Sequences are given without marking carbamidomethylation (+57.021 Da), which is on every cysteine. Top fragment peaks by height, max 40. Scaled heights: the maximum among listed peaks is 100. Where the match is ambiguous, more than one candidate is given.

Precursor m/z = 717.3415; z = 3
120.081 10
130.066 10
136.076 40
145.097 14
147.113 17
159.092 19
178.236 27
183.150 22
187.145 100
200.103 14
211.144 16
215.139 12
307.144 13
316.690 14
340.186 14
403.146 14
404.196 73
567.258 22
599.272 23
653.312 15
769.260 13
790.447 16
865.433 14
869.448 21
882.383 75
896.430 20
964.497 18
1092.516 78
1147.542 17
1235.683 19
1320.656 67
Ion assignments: 147.113 y_1 | 307.144 y_2 | 404.196 y_3 | 567.258 y_4 | 882.383 y_6 | 1092.516 y_8 | 215.139 b_2 | 599.272 b_6-H2O | 187.145 a_2 | 183.150 int PL-CO | 200.103 int AQ | 211.144 int PL | 403.146 int SDAE | 136.076 Y immonium | 159.092 W immonium
Candidates, best first:
1. TISDAEIEAQPLWEYPCK (0.90)
PTMs: only the fixed ones | Monoisotopic mass: 2149.0038 Da | Precursor mass error: -0.5 ppm | Share of listed intensity explained: 63% | Bond coverage: 7 of 17 | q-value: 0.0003 | Source protein: Protein arginine N-methyltransferase (LOC113498157, A0A7E5VZY1) | Organism: Trichoplusia ni | Measured neutral mass: 2149.003 Da | Order not fixed by the main ion series: T1-I2, S3-Q10, P11-L12, W13-E14

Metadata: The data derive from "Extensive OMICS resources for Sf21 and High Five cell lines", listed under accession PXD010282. The study's record names Spodoptera frugiperda and Trichoplusia ni. Conditions of this sample: strain: High Five; material: cells; extract: tryptic peptides, high pH reversed-phase prefractionated; method: MaxQuant Andromeda peak list, HCD FTMS. Protease for the digest: trypsin. Multiply charged fragments may be listed at their singly charged m/z, since the data were charge-deconvoluted.